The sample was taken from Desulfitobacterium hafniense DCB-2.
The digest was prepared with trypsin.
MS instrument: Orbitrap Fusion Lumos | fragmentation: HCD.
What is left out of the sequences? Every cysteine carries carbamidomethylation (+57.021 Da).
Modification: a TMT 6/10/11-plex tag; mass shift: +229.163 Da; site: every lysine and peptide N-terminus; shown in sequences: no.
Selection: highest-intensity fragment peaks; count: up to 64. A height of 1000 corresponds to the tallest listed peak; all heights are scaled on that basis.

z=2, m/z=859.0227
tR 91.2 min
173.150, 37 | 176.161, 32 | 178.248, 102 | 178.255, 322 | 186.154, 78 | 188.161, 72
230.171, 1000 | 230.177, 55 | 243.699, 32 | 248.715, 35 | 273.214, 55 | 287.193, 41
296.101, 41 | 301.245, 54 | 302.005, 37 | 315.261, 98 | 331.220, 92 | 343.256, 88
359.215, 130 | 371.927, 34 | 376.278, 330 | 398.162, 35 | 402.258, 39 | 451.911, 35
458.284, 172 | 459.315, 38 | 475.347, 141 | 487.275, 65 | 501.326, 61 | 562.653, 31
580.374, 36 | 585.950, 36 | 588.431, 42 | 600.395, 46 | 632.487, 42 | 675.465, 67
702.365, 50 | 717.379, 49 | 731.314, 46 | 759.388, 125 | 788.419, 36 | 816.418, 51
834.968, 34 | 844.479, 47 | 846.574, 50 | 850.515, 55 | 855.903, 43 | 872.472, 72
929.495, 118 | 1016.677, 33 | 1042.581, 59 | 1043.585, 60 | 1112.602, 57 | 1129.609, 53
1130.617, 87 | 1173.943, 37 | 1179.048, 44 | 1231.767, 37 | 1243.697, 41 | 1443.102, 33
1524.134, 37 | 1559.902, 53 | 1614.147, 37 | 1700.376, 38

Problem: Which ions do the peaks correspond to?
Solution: 230.171 cleaved tag, 331.220 a1, 359.215 b1, 376.278 y1, 475.347 y2, 487.275 b2, 588.431 y3, 675.465 y4, 702.365 b5, 759.388 b6, 844.479 a7, 850.515 p-NH3++, 872.472 b7, 929.495 b8, 1042.581 b9, 1043.585 b9 iso1, 1129.609 b10

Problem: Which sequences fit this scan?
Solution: EQGGTGLGLSIVK
Estimated confidence: almost certain

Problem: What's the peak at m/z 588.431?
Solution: Assignment for m/z 588.431: y3, i.e. the last 3 residues (IVK), charge 1+.